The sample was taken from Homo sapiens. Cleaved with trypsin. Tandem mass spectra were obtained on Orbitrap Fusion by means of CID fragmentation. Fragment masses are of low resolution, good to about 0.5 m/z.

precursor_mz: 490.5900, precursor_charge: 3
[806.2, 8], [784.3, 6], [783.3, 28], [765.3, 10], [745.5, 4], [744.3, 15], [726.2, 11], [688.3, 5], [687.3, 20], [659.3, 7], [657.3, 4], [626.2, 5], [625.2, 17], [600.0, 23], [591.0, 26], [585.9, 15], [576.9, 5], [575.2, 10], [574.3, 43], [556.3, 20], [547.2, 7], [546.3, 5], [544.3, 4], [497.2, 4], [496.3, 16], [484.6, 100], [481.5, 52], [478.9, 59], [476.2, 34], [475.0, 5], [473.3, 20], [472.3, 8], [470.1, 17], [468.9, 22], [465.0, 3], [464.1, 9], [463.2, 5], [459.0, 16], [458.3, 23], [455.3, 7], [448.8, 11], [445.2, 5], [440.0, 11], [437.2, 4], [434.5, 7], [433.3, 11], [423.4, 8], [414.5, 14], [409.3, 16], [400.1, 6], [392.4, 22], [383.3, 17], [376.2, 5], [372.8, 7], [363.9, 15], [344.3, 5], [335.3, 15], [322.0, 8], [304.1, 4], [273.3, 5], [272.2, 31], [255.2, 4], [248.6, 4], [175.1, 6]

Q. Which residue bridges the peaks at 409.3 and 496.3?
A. gap=87.0; residue=serine (S); residue mass=87.0

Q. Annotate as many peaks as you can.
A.
m/z 175.1: y1+
m/z 248.6: y4++
m/z 272.2: y2+
m/z 363.9: y6++ or b6-H2O++
m/z 372.8: b6++
m/z 383.3: y7-H2O++
m/z 392.4: y7++
m/z 409.3: y3+
m/z 423.4: b7++
m/z 445.2: a3+
m/z 448.8: y8++
m/z 455.3: b3-H2O+
m/z 473.3: b3+
m/z 478.9: b8-H2O++
m/z 484.6: parent-H2O+++
m/z 496.3: y4+
m/z 497.2: y4+ isotope
m/z 546.3: a4+
m/z 556.3: b4-H2O+
m/z 574.3: b4+
m/z 575.2: b4+ isotope
m/z 591.0: b10-H2O++
m/z 600.0: b10++
m/z 625.2: y5+
m/z 626.2: y5+ isotope
m/z 687.3: b5+
m/z 688.3: b5+ isotope
m/z 726.2: y6+
m/z 744.3: b6+
m/z 765.3: y7-H2O+
m/z 783.3: y7+
m/z 784.3: y7+ isotope

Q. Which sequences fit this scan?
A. [+229.1629]-DGATLGTESHPR
Reliability: 0.99

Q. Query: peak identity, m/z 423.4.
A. Peak at m/z 423.4, assigned b7++: the first 7 residues (DGATLGT), charge 2+.

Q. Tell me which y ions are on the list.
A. y1, y2, y3, y4, y5, y6, y7 and y8.

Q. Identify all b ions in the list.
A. b3, b4, b5, b6, b7 and b10.